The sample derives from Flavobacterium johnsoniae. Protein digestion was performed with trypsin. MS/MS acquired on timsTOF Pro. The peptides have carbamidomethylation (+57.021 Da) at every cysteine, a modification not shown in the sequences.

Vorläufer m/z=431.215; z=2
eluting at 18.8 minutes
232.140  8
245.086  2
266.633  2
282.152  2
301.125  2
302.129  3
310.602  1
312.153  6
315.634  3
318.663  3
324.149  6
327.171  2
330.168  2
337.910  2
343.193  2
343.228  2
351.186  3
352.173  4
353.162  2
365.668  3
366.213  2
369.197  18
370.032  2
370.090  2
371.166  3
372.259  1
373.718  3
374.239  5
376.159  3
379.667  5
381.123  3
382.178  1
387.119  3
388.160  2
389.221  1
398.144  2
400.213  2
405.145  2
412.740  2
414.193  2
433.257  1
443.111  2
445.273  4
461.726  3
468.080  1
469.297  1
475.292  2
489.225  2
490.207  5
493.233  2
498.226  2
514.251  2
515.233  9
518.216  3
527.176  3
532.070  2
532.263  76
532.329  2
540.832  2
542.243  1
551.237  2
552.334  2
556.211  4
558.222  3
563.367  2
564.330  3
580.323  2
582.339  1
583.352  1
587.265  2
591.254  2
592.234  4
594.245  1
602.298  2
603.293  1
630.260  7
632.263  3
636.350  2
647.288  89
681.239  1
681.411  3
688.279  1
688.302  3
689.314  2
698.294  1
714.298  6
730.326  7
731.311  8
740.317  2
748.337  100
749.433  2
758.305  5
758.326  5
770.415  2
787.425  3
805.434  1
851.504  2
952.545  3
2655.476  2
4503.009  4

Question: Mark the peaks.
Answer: 232.140 [y2] | 266.633 [y4++] | 312.153 [b3-H2O] | 315.634 [y5-NH3++] | 324.149 [y5++] | 330.168 [b3] | 351.186 [y3-H2O] | 352.173 [y3-NH3] | 365.668 [y6-H2O++] | 369.197 [y3] | 493.233 [b4] | 514.251 [y4-H2O] | 515.233 [y4-NH3] | 532.263 [y4] | 630.260 [y5-NH3] | 647.288 [y5] | 730.326 [y6-H2O] | 731.311 [y6-NH3] | 748.337 [y6]

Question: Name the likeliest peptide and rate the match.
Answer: LTDYHGR
How sure: 0.99
Next best: none in contention

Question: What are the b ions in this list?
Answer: b3 and b4.